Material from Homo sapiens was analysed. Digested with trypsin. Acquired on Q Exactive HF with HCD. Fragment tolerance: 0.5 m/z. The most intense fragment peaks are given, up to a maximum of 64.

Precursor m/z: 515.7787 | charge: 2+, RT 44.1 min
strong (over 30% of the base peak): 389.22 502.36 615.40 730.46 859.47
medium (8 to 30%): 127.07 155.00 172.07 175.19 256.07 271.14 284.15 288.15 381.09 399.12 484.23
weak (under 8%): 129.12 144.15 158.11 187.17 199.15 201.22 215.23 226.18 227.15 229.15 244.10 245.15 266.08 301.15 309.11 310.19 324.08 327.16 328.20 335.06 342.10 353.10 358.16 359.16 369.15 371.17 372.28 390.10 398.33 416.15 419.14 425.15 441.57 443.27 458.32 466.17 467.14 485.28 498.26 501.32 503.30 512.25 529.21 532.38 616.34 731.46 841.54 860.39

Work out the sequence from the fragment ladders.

Precursor record: m/z 515.7787 | charge 2+ | neutral mass 1029.543 Da.

Reading the y ions from the C-terminus, with water plus a proton (19.018) as the start:
y1 175.19: +156.17 = R
y2 288.15: +112.96 = L/I
y3 389.22: +101.07 = T
y4 502.36: +113.14 = L/I
y5 615.40: +113.04 = L/I
y6 730.46: +115.06 = D
y7 859.47: +129.01 = E
Step from the last y ion to MH+: 171.08 = a gap, perhaps G + N

b fragments, read from the N-terminus, starting with one proton (1.007):
b2 172.07: +171.06 = a gap, perhaps G + N
b3 301.15: +129.08 = E
b4 416.15: +115.00 = D
b5 529.21: +113.06 = L/I

What the steps support is <gap 171.06>EDLLTLR; they leave the rest open. L stands for leucine or isoleucine, which have the same mass.

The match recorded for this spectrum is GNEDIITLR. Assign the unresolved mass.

171.06 = GN (calculated 171.064)
Total: 1029.545 Da calculated, 1029.543 Da from the precursor.

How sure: 99%
Peak identities: 144.15 = a2, 155.00 = b2-NH3, 158.11 = y1-NH3, 172.07 = b2, 175.19 = y1, 271.14 = y2-NH3, 284.15 = b3-NH3, 288.15 = y2, 301.15 = b3, 389.22 = y3, 390.10 = y3 isotope, 399.12 = b4-NH3, 416.15 = b4, 484.23 = y4-H2O, 502.36 = y4, 503.30 = y4 isotope, 512.25 = b5-NH3, 529.21 = b5, 615.40 = y5, 616.34 = y5 isotope, 730.46 = y6, 731.46 = y6 isotope, 841.54 = y7-H2O, 859.47 = y7, 860.39 = y7 isotope